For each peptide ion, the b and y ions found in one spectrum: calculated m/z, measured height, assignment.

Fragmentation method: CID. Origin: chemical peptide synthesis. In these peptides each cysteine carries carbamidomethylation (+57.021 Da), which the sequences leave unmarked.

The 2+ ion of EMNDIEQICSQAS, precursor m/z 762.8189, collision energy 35
261.090	1.2 [b2]
305.146	2.2 [y3]
375.133	9.0 [b3]
392.178	7.9 [y4]
490.160	4.5 [b4]
552.208	69.6 [y5]
603.244	73.1 [b5]
665.292	67.6 [y6]
732.287	85.3 [b6]
793.351	73.8 [y7]
860.345	39.4 [b7]
922.393	100.0 [y8]
973.430	66.6 [b8]
1035.478	10.7 [y9]
1133.460	18.6 [b9]
1150.505	8.1 [y10]
1220.492	9.0 [b10]
1348.551	15.7 [b11]
1395.588	0.4 [y12]

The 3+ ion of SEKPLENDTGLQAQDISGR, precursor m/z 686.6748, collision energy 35
216.632	0.3 [y4++]
217.082	1.3 [b2]
232.140	8.8 [y2]
274.145	0.3 [y5++]
278.160	0.1 [b5++]
319.172	33.0 [y3]
338.175	3.3 [y6++]
345.177	5.9 [b3]
373.693	4.0 [y7++]
432.257	22.7 [y4]
437.723	17.2 [y8++]
442.230	1.3 [b4]
457.217	2.4 [b8++]
494.265	9.7 [y9++]
507.741	12.1 [b9++]
522.775	4.1 [y10++]
536.251	3.8 [b10++]
547.283	48.2 [y5]
555.314	6.9 [b5]
573.299	15.1 [y11++]
592.793	15.8 [b11++]
630.813	9.0 [y12++]
656.823	64.7 [b12++]
675.342	83.8 [y6]
692.341	5.3 [b13++]
746.379	100.0 [y7]
752.355	3.0 [y14++]
756.370	33.0 [b14++]
798.399	8.5 [b7]
808.897	4.9 [y15++]
813.884	36.8 [b15++]
857.424	45.5 [y16++]
874.438	58.8 [y8]
913.942	27.6 [b17++]
921.471	11.8 [y17++]
985.993	0.8 [y18++]
987.522	4.9 [y9]
1014.474	9.2 [b9]
1044.543	10.2 [y10]
1071.495	11.5 [b10]
1145.591	1.3 [y11]
1184.579	22.8 [b11]
1260.618	0.2 [y12]
1312.638	4.6 [b12]
1374.661	0.2 [y13]
1383.675	3.4 [b13]
1511.734	0.1 [b14]

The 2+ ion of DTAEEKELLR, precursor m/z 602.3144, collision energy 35
175.119	4.8 [y1]
217.082	3.2 [b2]
288.119	9.5 [b3]
288.203	9.5 [y2]
394.237	3.7 [y6++]
401.287	19.8 [y3]
402.175	4.0 [b7++]
417.162	7.6 [b4]
458.717	7.8 [b8++]
458.759	7.8 [y7++]
494.277	64.1 [y8++]
515.259	1.0 [b9++]
530.330	40.7 [y4]
544.801	100.0 [y9++]
546.204	17.9 [b5]
658.425	44.8 [y5]
674.299	2.9 [b6]
787.467	51.8 [y6]
803.342	9.2 [b7]
916.426	34.3 [b8]
916.510	34.3 [y7]
987.547	16.9 [y8]
1029.510	12.0 [b9]

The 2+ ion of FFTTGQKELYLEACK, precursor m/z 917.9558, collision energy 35
295.144	4.8 [b2]
307.143	15.7 [y2]
378.181	30.9 [y3]
396.192	4.3 [b3]
405.711	0.2 [b7++]
470.232	0.8 [b8++]
497.239	1.6 [b4]
507.223	25.5 [y4]
513.252	0.8 [y8++]
554.261	2.0 [b5]
577.300	1.9 [y9++]
608.306	3.5 [b10++]
620.307	31.7 [y5]
641.329	4.3 [y10++]
669.840	8.0 [y11++]
682.320	8.9 [b6]
720.364	28.8 [y12++]
729.369	4.6 [b12++]
764.888	5.4 [b13++]
770.887	100.0 [y13++]
783.371	49.0 [y6]
810.414	10.4 [b7]
844.422	27.0 [y14++]
844.903	27.0 [b14++]
896.455	47.3 [y7]
939.457	13.7 [b8]
1025.497	60.4 [y8]
1052.541	27.3 [b9]
1153.592	51.5 [y9]
1215.604	29.1 [b10]
1281.651	14.6 [y10]
1328.688	28.4 [b11]
1338.672	46.0 [y11]
1439.720	25.0 [y12]
1457.731	36.6 [b12]
1528.768	29.0 [b13]
1540.768	16.4 [y13]
1687.836	0.5 [y14]
1688.799	8.2 [b14]

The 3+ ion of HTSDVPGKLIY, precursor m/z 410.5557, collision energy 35
120.061	1.0 [b2++]
182.081	34.0 [y1]
221.090	0.5 [b4++]
239.114	1.7 [b2]
270.624	8.9 [b5++]
295.165	4.0 [y2]
297.186	4.9 [y5++]
326.146	1.2 [b3]
345.713	100.0 [y6++]
395.247	7.4 [y7++]
441.173	29.4 [b4]
468.251	3.1 [b9++]
496.277	0.7 [y9++]
524.793	55.2 [b10++]
536.344	0.4 [y4]
540.241	72.6 [b5]
546.800	3.5 [y10++]
593.366	6.7 [y5]
637.294	3.9 [b6]
690.419	28.8 [y6]
694.315	0.5 [b7]
822.410	0.2 [b8]

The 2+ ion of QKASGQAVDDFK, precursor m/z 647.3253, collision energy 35
257.161	2.3 [b2]
294.181	100.0 [y2]
328.198	5.8 [b3]
409.208	30.4 [y3]
411.703	0.3 [y7++]
415.230	2.6 [b4]
440.214	0.4 [y8++]
443.225	0.8 [b9++]
472.251	4.3 [b5]
519.249	33.7 [y10++]
524.235	18.8 [y4]
574.273	5.1 [b11++]
583.296	14.5 [y11++]
600.310	4.6 [b6]
623.304	4.8 [y5]
671.347	4.2 [b7]
694.341	10.3 [y6]
770.416	4.8 [b8]
822.399	3.0 [y7]
879.421	12.8 [y8]
885.442	16.6 [b9]
966.453	26.6 [y9]
1000.469	38.4 [b10]
1037.490	42.8 [y10]
1147.538	5.1 [b11]
1165.585	1.7 [y11]

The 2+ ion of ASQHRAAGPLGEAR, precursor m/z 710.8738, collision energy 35
246.156	49.5 [y2]
287.135	0.5 [b3]
350.193	0.7 [y7++]
375.199	1.0 [y3]
390.199	2.0 [b8++]
421.230	0.2 [y9++]
424.194	6.7 [b4]
432.220	5.6 [y4]
438.725	0.7 [b9++]
495.267	5.3 [b10++]
499.281	5.5 [y10++]
523.778	5.8 [b11++]
545.304	5.0 [y5]
567.810	18.0 [y11++]
580.295	24.0 [b5]
588.299	20.3 [b12++]
623.818	17.3 [b13++]
631.839	8.5 [y12++]
642.357	12.5 [y6]
651.332	9.6 [b6]
675.355	6.8 [y13++]
699.378	31.9 [y7]
722.369	13.8 [b7]
770.416	28.3 [y8]
779.391	11.7 [b8]
841.453	58.8 [y9]
876.443	2.6 [b9]
989.528	10.7 [b10]
997.554	0.7 [y10]
1046.549	8.4 [b11]
1134.613	0.1 [y11]
1175.592	100.0 [b12]
1246.629	19.8 [b13]

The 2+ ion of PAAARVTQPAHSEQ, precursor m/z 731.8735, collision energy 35
240.134	0.9 [b3]
276.119	0.4 [y2]
311.171	0.3 [b4]
334.198	0.1 [b7++]
363.151	3.3 [y3]
398.227	0.6 [b8++]
398.683	0.6 [y7++]
446.754	0.6 [b9++]
467.272	4.5 [b5]
482.272	7.4 [b10++]
500.210	18.7 [y4]
550.802	38.8 [b11++]
566.341	4.6 [b6]
571.247	6.1 [y5]
576.791	1.0 [y10++]
594.318	27.2 [b12++]
612.310	2.1 [y11++]
647.829	8.4 [y12++]
658.839	73.5 [b13++]
667.389	15.6 [b7]
668.300	84.0 [y6]
683.347	4.2 [y13++]
795.447	100.0 [b8]
796.358	38.0 [y7]
892.500	3.4 [b9]
897.406	3.4 [y8]
963.537	39.0 [b10]
996.474	2.7 [y9]
1100.596	17.1 [b11]
1152.576	1.3 [y10]
1187.628	2.8 [b12]
1223.613	0.9 [y11]
1294.650	0.4 [y12]
1316.671	0.7 [b13]
1365.687	0.4 [y13]

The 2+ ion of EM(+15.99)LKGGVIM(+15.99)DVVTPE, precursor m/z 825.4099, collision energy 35
245.113	28.5 [y2]
277.085	2.1 [b2]
346.161	25.1 [y3]
366.191	0.1 [b7++]
390.169	1.1 [b3]
445.229	1.7 [y4]
496.251	0.1 [b9++]
518.264	1.0 [b4]
544.298	2.5 [y5]
553.765	1.2 [b10++]
575.286	1.3 [b5]
603.299	4.7 [b11++]
630.829	5.9 [y12++]
632.307	2.0 [b6]
652.833	8.4 [b12++]
659.325	3.2 [y6]
687.371	10.9 [y13++]
703.357	27.9 [b13++]
731.376	4.6 [b7]
751.883	29.8 [b14++]
760.889	2.2 [y14++]
806.360	7.2 [y7]
844.460	3.2 [b8]
919.444	4.9 [y8]
991.495	3.9 [b9]
1018.513	0.7 [y9]
1075.534	0.6 [y10]
1106.522	4.0 [b10]
1132.555	3.3 [y11]
1205.590	11.2 [b11]
1260.650	1.8 [y12]
1304.659	50.2 [b12]
1373.734	10.9 [y13]
1405.707	100.0 [b13]
1502.759	0.3 [b14]

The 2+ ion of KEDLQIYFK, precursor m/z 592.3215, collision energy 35
243.632	0.2 [b4++]
258.145	3.4 [b2]
294.181	19.9 [y2]
307.661	0.2 [b5++]
364.203	0.3 [b6++]
373.172	13.4 [b3]
445.735	0.9 [b7++]
457.245	26.2 [y3]
486.256	5.0 [b4]
519.269	0.3 [b8++]
528.274	0.6 [y8++]
570.329	16.3 [y4]
614.314	4.4 [b5]
698.387	14.9 [y5]
727.398	20.7 [b6]
811.471	34.4 [y6]
890.462	30.0 [b7]
926.498	56.9 [y7]
1037.530	28.6 [b8]
1055.541	100.0 [y8]

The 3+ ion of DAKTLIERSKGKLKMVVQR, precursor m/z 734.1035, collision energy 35
251.161	0.4 [y4++]
265.153	0.1 [b5++]
303.178	4.1 [y2]
315.166	2.9 [b3]
321.695	0.6 [b6++]
386.216	1.2 [b7++]
402.246	37.4 [y3]
416.214	4.8 [b4]
437.271	1.3 [y7++]
464.267	3.8 [b8++]
501.314	18.3 [y4]
501.318	18.3 [y8++]
529.298	14.4 [b5]
529.829	14.4 [y9++]
571.830	14.2 [b10++]
593.876	4.6 [y10++]
600.341	9.6 [b11++]
632.355	41.9 [y5]
637.392	5.8 [y11++]
642.382	10.2 [b6]
664.388	35.8 [b12++]
715.443	44.4 [y12++]
720.930	26.6 [b13++]
760.450	35.4 [y6]
771.425	9.9 [b7]
779.964	22.8 [y13++]
784.978	32.3 [b14++]
836.506	48.4 [y14++]
850.498	10.2 [b15++]
873.534	45.7 [y7]
893.048	56.5 [y15++]
900.032	10.9 [b16++]
927.526	8.1 [b8]
943.572	100.0 [y16++]
949.566	13.5 [b17++]
1001.629	5.5 [y8]
1007.620	10.9 [y17++]
1013.596	21.0 [b18++]
1014.558	9.7 [b9]
1058.650	11.4 [y9]
1142.653	8.2 [b10]
1186.745	0.6 [y10]
1199.674	1.5 [b11]
1273.777	2.4 [y11]
1327.769	1.5 [b12]
1440.853	2.2 [b13]

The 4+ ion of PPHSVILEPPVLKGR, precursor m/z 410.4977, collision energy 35
158.445	0.2 [y4+++]
166.589	0.7 [b3++]
175.119	1.1 [y1]
191.467	0.1 [y5+++]
195.113	0.5 [b2]
210.106	1.8 [b4++]
223.818	0.3 [y6+++]
232.140	1.8 [y2]
237.163	8.4 [y4++]
256.169	1.3 [y7+++]
259.640	13.4 [b5++]
286.698	0.9 [y5++]
299.184	0.4 [y8+++]
316.182	12.1 [b6++]
332.172	2.5 [b3]
335.224	4.2 [y6++]
360.235	3.0 [y3]
372.724	7.5 [b7++]
374.573	1.5 [y10+++]
383.750	100.0 [y7++]
419.204	4.8 [b4]
436.606	1.1 [y12+++]
437.245	16.8 [b8++]
448.272	19.1 [y8++]
469.950	1.2 [b13+++]
473.319	4.0 [y4]
482.293	0.7 [y13+++]
485.771	4.6 [b9++]
488.957	0.2 [b14+++]
504.814	84.7 [y9++]
514.644	10.1 [y14+++]
518.272	32.3 [b5]
534.298	1.3 [b10++]
561.356	51.9 [y10++]
572.388	1.4 [y5]
583.832	1.0 [b11++]
610.890	0.5 [y11++]
631.356	18.7 [b6]
669.441	2.1 [y6]
704.422	0.1 [b13++]
722.935	0.4 [y13++]
744.440	3.2 [b7]
766.493	4.8 [y7]
873.483	0.5 [b8]
895.536	0.5 [y8]

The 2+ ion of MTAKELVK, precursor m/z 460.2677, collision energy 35
147.113	15.2 [y1]
233.095	18.2 [b2]
244.658	0.1 [y4++]
246.181	6.0 [y2]
304.133	1.6 [b3]
308.705	0.7 [y5++]
337.681	0.5 [b6++]
344.224	15.6 [y6++]
359.265	14.8 [y3]
387.215	0.7 [b7++]
394.747	48.7 [y7++]
432.228	3.9 [b4]
488.308	12.9 [y4]
561.270	10.9 [b5]
616.403	20.0 [y5]
674.354	11.1 [b6]
687.440	100.0 [y6]
773.423	54.7 [b7]
788.488	44.3 [y7]

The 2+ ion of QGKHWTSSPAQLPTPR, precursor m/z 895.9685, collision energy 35
272.172	2.9 [y2]
314.182	0.7 [b3]
373.219	1.6 [y3]
440.256	0.8 [y8++]
451.241	2.1 [b4]
456.720	1.2 [b8++]
470.272	1.5 [y4]
483.772	1.5 [y9++]
505.246	1.2 [b9++]
527.288	1.0 [y10++]
583.356	2.5 [y5]
637.320	4.4 [b5]
661.336	2.3 [b12++]
711.415	25.3 [y6]
738.368	5.9 [b6]
739.381	3.8 [y13++]
760.386	33.1 [b14++]
782.452	7.8 [y7]
803.428	6.2 [y14++]
808.913	5.1 [b15++]
825.400	11.7 [b7]
831.939	100.0 [y15++]
879.505	10.4 [y8]
912.432	2.5 [b8]
966.537	5.2 [y9]
1009.485	5.0 [b9]
1053.569	1.6 [y10]
1080.522	33.7 [b10]
1154.616	1.9 [y11]
1208.581	1.2 [b11]
1321.665	1.6 [b12]
1340.696	0.3 [y12]
1418.718	2.5 [b13]
1477.755	0.6 [y13]
1519.765	1.4 [b14]
1616.818	2.3 [b15]
1662.871	2.6 [y15]